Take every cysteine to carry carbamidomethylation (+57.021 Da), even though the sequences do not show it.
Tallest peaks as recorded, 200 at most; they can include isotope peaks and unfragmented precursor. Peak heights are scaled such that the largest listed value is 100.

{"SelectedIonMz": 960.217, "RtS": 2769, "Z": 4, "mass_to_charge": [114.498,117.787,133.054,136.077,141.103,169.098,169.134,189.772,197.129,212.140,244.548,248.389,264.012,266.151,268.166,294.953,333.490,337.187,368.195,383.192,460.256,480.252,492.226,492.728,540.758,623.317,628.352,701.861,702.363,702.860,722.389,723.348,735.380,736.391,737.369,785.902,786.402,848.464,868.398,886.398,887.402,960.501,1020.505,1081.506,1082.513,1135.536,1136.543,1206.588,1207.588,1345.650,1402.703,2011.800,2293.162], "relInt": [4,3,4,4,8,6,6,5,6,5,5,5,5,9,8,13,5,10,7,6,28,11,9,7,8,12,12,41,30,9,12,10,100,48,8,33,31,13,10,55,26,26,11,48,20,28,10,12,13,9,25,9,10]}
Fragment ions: 136.077: Imm-Y; 141.103: int(PA-CO); 169.098: int(PA); 169.134: int(PV-CO); 197.129: int(PV); 266.151: int(PPA); 268.166: int(PAV); 337.187: int(PAPA); 368.195: y6++; 383.192: int(PVAD); 460.256: int(PPPPA); 480.252: b5; 701.861: y13++; 702.363: y13++ iso1; 702.860: y13++ iso2; 723.348: b7; 735.380: y6; 737.369: y14++; 785.902: y15++; 786.402: y15++ iso1; 848.464: y7; 868.398: b8-H2O; 886.398: b8; 887.402: b8 iso1; 1020.505: y9; 1135.536: y10; 1136.543: y10 iso1; 1206.588: y11; 1207.588: y11 iso1; 1345.650: b13; 1402.703: y13
Peptide call: DPPAVENYPPPPAPAPTDGSEPAPAPVADGDIPSQFTR
P(correct): 90%
Modifications: none | Bonds covered: 12 of 37 | Protein match: Protein Smaug homolog 2 (SAMD4B, Q5PRF9) | Location: 440-477 | Organism: Homo sapiens | Order not fixed by the main ion series: D1-V5, E6-N7, P9-A13, P14-A23, P26-V27, G30-D31, P33-R38

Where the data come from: In terms of species, the sample is from Homo sapiens. The peptides result from digestion with trypsin. The data were collected using HCD fragmentation.